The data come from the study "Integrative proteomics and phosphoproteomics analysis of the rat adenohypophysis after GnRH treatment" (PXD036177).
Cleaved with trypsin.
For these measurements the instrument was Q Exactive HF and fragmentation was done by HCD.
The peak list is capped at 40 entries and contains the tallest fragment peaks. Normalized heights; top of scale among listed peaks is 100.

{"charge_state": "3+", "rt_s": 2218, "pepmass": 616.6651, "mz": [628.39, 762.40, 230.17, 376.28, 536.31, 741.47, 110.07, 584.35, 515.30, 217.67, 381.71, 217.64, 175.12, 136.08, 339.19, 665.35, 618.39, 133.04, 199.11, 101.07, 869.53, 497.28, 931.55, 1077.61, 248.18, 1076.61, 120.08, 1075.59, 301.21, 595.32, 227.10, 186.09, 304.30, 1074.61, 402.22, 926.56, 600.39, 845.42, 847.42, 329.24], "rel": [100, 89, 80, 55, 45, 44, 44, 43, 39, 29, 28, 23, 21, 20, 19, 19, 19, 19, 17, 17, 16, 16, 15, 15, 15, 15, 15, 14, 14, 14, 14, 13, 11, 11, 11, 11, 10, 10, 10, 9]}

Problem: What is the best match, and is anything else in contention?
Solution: (+229.16)-GDLIIQGC(+57.02)PEC(+57.02)K(+229.16) (99%)

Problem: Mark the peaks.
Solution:
- imm. Q, 101.07
- imm. C(cam), 133.04
- QG internal, 186.09
- PE-CO internal, 199.11
- PE internal, 227.10
- cleaved tag, 230.17
- y1, 376.28
- y4(2+), 381.71
- b2, 402.22
- b3, 515.30
- y2, 536.31
- a4, 600.39
- b4, 628.39
- y3, 665.35
- b5, 741.47
- y4, 762.40
- b6, 869.53
- b7, 926.56

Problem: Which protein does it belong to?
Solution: Glycoprotein hormones alpha chain (Cga, P11962), residues 28 to 39.

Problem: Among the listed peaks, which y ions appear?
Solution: y1, y2, y3 and y4.

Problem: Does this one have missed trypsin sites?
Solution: Zero missed sites.